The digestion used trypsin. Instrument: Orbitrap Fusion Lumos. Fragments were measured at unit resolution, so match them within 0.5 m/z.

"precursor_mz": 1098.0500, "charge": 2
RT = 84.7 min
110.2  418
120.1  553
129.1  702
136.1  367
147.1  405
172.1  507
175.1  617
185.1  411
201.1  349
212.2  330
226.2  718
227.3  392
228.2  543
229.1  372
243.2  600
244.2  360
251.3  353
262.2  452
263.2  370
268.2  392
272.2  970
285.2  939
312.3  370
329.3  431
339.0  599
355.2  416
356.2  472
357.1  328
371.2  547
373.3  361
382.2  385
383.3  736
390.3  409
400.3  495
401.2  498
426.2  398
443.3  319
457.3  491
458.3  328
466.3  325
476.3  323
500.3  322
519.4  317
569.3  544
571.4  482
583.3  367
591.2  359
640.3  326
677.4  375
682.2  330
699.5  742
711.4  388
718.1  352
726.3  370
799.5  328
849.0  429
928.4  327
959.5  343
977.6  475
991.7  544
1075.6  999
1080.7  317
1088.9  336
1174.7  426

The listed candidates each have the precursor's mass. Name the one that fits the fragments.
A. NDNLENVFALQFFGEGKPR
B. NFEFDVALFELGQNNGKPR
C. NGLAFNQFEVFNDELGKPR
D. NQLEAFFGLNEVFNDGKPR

Selected: C, NGLAFNQFEVFNDELGKPR. Matched b and y ion counts: 5 for A, 6 for B, 12 for C and 6 for D.

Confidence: very strong
Fragment matches: 175.1 is y1; 272.2 is y2; 400.3 is y3; 457.3 is y4; 699.5 is y6; 928.4 is y8; 1075.6 is y9; 1174.7 is y10; 172.1 is b2; 285.2 is b3; 356.2 is b4; 268.2 is b3-NH3; 1088.9 is parent-H2O 2+; 120.1 is imm F